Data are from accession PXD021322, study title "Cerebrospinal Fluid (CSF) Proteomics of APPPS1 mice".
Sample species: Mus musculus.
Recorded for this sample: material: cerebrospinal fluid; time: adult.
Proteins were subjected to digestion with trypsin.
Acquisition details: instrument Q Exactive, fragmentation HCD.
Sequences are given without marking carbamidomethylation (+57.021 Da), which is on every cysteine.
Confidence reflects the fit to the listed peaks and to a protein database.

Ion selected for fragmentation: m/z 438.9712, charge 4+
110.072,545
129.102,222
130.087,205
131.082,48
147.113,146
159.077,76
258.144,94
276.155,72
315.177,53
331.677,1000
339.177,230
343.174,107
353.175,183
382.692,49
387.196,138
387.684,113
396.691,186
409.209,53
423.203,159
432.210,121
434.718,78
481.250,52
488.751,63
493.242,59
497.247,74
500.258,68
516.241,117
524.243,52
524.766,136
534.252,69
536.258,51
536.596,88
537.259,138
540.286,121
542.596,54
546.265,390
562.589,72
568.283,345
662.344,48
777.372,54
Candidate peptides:
#1 GREPGAHSALDTREEK	firm
Mods: none | Elemental formula: C71H117N25O27 | Calculated mass: 1751.8551 Da | Mass error: +0.4 ppm | Matched intensity: 86% | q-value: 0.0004 | Protein match: Secretogranin-1 (Chgb, P16014) | Position in protein: 421-436 | Precursor neutral mass: 1751.856 Da
Annotation: 110.072: H immonium, 129.102: y1-H2O+, 130.087: y1-NH3+, 131.082: internal-SA-CO, 147.113: y1+, 159.077: internal-SA, 258.144: y2-H2O+, 276.155: y2+, 315.177: a3+, 331.677: y5++, 343.174: b3+, 353.175: b7++, 387.196: internal-TRE, 387.684: b8-H2O++, 396.691: b8++, 432.210: b9++, 434.718: precursor-NH3++++, 481.250: y8++, 488.751: b10++, 493.242: b14+++, 497.247: b5+, 516.241: internal-TREE, 524.766: y9++, 536.258: b15+++, 536.596: b15+++ 13C, 537.259: b11-H2O++, 540.286: a6+, 546.265: b11++, 568.283: b6+, 662.344: y5+, 777.372: y6+